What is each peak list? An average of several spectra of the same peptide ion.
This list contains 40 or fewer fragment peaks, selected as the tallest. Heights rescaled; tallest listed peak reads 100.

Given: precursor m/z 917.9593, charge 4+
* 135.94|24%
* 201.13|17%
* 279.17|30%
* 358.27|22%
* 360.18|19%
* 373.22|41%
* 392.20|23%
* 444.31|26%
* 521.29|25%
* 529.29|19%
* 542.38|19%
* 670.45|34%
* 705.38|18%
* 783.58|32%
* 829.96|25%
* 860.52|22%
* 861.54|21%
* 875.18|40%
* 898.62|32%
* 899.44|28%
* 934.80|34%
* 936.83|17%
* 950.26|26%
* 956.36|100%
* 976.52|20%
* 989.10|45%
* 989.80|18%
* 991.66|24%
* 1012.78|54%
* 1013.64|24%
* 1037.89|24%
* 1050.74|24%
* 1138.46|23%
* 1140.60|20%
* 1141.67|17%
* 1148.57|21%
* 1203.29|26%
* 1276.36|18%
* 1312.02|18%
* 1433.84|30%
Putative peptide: YDLELAVGDAAM(+15.99)ENSFLRPLGHLELDLPEAPEK
Confidence: confident
Modifications: oxidation on M12
Calculated mass: 3667.8080 Da
Intensity explained: 51%
Backbone bonds with an ion: 16 of 32
Order taken from the database: Y1-D2, V7-G8, M12-E13, N14-S15, F16-L23, E24-D26, P28-E29, P31-K33
Interpreted peaks: 279.17: b2; 373.22: y3; 392.20: b3; 444.31: y4; 521.29: b4; 670.45: y6; 705.38: b6; 783.58: y7; 875.18: y23+++; 898.62: y8 or y24+++; 936.83: y25+++; 976.52: b9; 989.10: y27+++; 1012.78: y28+++; 1037.89: y18++; 1138.46: y20++; 1140.60: y10; 1141.67: y10 isotope; 1276.36: y22++; 1312.02: y23++

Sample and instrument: The sample is from Zea mays. Fragmentation by HCD. The fragment scans are low resolution (about ±0.5 m/z).